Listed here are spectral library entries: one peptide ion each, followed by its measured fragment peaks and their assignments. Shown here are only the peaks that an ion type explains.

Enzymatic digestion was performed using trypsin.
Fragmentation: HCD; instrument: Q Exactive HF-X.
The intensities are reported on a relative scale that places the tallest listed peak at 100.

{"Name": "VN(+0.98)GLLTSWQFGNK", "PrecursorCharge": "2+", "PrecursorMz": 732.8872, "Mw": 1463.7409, "data": {"120.082": [8, "imm. F"],"129.104": [17, "y1-H2O"],"147.115": [10, "y1"],"159.094": [5, "imm. W"],"199.183": [6, "int(LL-CO)"],"215.105": [10, "b2"],"215.140": [4, "int(LT)"],"227.178": [5, "int(LL)"],"244.133": [4, "a3"],"261.160": [7, "y2"],"272.128": [10, "b3"],"286.143": [71, "int(N(+0.98)GL)"],"318.181": [23, "y3"],"357.217": [41, "a4"],"367.200": [4, "b4-H2O"],"385.212": [11, "b4"],"399.229": [34, "int(N(+0.98)GLL)"],"465.251": [37, "y4"],"576.284": [8, "y5-NH3"],"581.339": [6, "b6-H2O"],"593.311": [14, "y5"],"674.347": [5, "y12-H2O^2"],"779.393": [21, "y6"],"866.426": [50, "y7"],"950.447": [5, "y8-NH3"],"967.475": [100, "y8"],"1062.555": [5, "y9-H2O"],"1063.530": [4, "y9-NH3"],"1080.560": [58, "y9"],"1193.643": [7, "y10"],"1250.673": [8, "y11"],"1365.699": [15, "y12"]}}
Assignment confidence: very high, 99%

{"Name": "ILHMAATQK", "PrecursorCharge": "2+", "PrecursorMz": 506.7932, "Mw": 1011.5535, "data": {"101.073": [6, "imm. Q"],"110.073": [39, "imm. H"],"129.104": [31, "y1-H2O"],"130.088": [13, "y1-NH3"],"147.115": [23, "y1"],"199.183": [28, "a2"],"227.179": [6, "b2"],"251.153": [9, "int(LH)"],"257.164": [4, "y2-H2O"],"258.148": [8, "y2-NH3"],"269.110": [13, "int(HM)"],"275.175": [4, "y2"],"346.229": [5, "b3-H2O"],"364.239": [32, "b3"],"376.226": [5, "y3"],"384.700": [6, "y7-H2O^2"],"385.193": [6, "y7-NH3^2"],"393.705": [100, "y7^2"],"411.186": [6, "int(HMAA)"],"447.263": [7, "y4"],"450.248": [22, "y8^2"],"518.300": [26, "y5"],"631.333": [4, "y6-H2O"],"637.356": [5, "b6"],"649.342": [45, "y6"],"720.397": [4, "b7-H2O"],"786.402": [33, "y7"]}}
Assignment confidence: very high, 99%